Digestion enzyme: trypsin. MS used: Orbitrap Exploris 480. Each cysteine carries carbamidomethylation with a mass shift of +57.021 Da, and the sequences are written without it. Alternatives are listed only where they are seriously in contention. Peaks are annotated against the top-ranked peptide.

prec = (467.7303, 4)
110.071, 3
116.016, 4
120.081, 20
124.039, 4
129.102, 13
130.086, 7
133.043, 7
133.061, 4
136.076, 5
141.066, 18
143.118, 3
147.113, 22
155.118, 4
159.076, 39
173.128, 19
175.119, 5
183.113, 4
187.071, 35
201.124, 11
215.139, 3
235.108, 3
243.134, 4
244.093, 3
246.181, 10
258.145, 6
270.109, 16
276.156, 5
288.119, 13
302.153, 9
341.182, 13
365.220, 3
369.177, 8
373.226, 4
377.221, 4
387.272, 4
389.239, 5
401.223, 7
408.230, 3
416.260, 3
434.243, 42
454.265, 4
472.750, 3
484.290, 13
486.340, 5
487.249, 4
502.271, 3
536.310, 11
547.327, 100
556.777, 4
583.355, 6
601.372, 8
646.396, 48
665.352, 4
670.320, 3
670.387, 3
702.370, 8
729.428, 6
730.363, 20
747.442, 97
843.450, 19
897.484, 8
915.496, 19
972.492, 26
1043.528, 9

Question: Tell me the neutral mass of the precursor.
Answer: The calculation (m/z − 1.00728) × 4 returns 1866.892 Da.

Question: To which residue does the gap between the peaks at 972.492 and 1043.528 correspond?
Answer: The difference is 71.036, which corresponds to alanine (A), residue mass 71.037.

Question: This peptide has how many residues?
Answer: 16 residues.

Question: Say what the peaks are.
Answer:
110.071	imm(H)
120.081	imm(F)
129.102	y1-H2O
130.086	y1-NH3
133.043	imm(C(cam))
143.118	a2
147.113	y1
258.145	y2-H2O
276.156	y2
389.239	y3
536.310	y4
665.352	y5
702.370	a7
730.363	b7
843.450	b8
972.492	b9
1043.528	b10

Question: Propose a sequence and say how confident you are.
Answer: AVEHHGVLEACEFLEK
ID confidence: almost certain, 99%

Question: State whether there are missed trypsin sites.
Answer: None.

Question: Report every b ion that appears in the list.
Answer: b7, b8, b9 and b10.

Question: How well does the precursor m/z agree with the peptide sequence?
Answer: The mass error is -0.7 ppm, as the calculated m/z is 467.7306.

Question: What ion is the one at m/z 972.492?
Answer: What appears at m/z 972.492 is b9, namely the first 9 residues (AVEHHGVLE), charge 1+.